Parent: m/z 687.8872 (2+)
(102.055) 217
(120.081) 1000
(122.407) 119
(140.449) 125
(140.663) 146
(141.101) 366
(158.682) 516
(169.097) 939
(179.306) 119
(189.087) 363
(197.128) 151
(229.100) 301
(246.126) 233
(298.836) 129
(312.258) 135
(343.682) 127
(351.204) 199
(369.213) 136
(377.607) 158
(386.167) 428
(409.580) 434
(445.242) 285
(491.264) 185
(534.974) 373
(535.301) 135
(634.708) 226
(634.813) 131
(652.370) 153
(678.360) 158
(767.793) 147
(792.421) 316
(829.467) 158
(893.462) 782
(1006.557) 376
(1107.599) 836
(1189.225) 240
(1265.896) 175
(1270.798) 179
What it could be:
* APVTLTSGILM(ox)GAK (firm)
Formula: C60H107N15O19S
Error: +0.7 ppm
Backbone bonds with an ion: 7 of 13
Measured neutral mass: 1373.760 Da
Order not fixed by the main ion series: S7-I9, L10-K14
Ions assigned: 169.097 is b2+ | 1107.599 is y11+ | 893.462 is y9+ | 1006.557 is y10+ | 141.101 is a2+ | 792.421 is y8+ | 351.204 is b4-H2O+ | 652.370 is y13++ | 369.213 is b4+ | 535.301 is y5+

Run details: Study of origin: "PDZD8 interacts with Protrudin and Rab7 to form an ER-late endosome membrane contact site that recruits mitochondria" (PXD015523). The sample under study is from Homo sapiens. Sample details: strain: HCT116; material: cells; treatment: DSP crosslinking; extract: immunoprecipitation, on-bead tryptic digest. The peptides come from proteins digested with trypsin. MS/MS acquired on Q Exactive Plus. Processing: isotope clusters collapsed and converted to charge 1; other peaks left as measured.